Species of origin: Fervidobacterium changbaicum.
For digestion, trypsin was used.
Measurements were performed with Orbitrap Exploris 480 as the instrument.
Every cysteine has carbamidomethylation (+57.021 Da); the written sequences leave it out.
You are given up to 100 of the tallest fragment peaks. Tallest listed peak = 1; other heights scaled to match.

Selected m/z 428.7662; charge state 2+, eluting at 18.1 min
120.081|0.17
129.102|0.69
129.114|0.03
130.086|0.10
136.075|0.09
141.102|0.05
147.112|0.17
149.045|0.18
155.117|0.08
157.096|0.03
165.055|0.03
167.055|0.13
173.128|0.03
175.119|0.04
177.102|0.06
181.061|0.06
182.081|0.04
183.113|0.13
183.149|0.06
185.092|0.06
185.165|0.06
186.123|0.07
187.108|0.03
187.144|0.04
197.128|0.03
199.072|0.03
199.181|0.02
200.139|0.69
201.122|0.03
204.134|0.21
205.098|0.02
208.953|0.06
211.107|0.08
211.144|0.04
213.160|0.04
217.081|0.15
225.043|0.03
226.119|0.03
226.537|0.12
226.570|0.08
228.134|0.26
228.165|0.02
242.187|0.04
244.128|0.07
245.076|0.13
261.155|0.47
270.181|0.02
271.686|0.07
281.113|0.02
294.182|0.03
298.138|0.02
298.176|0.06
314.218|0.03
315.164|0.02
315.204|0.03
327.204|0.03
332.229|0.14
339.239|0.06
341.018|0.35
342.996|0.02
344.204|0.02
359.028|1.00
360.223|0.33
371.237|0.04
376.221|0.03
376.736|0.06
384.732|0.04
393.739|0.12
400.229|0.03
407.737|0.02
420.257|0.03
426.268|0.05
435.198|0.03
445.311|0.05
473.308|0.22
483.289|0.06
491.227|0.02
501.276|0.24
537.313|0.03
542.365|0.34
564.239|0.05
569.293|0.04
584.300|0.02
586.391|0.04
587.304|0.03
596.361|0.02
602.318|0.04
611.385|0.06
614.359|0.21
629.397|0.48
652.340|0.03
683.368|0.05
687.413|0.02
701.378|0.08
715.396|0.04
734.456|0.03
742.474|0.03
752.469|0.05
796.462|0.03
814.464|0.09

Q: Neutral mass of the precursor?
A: Evaluating 2 × (m/z − 1.00728) gives 855.518 Da.

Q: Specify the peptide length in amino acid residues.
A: Number of residues: 8.

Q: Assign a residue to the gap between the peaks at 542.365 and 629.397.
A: The observed gap, 87.032, agrees with the residue mass of serine (S), 87.032.

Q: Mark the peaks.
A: y_1-H2O (129.102); y_1-NH3 (130.086); y_1 (147.112); y_2-H2O (186.123); y_2-NH3 (187.108); a_2 (200.139); y_2 (204.134); b_2-NH3 (211.107); b_2 (228.134); y_5²⁺ (271.686); b_3-NH3 (298.138); int(LSP) (298.176); y_3-H2O (314.218); b_3 (315.164); y_6²⁺ (315.204); b_6²⁺ (327.204); y_3 (332.229); int(PLK) (339.239); precursor-NH3²⁺ (420.257); int(SPLK) (426.268); y_4 (445.311); y_5 (542.365); y_6-H2O (611.385); y_6 (629.397); y_7 (742.474)

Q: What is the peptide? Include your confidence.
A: NLSPLKGK, probability 99%
Probably co-isolated: VKKDETIIVGGK [z=3] - y_3 (261.155); y_4 (360.223); y_5 (473.308); y_6 (586.391); b_6 (701.378); b_7 (814.464)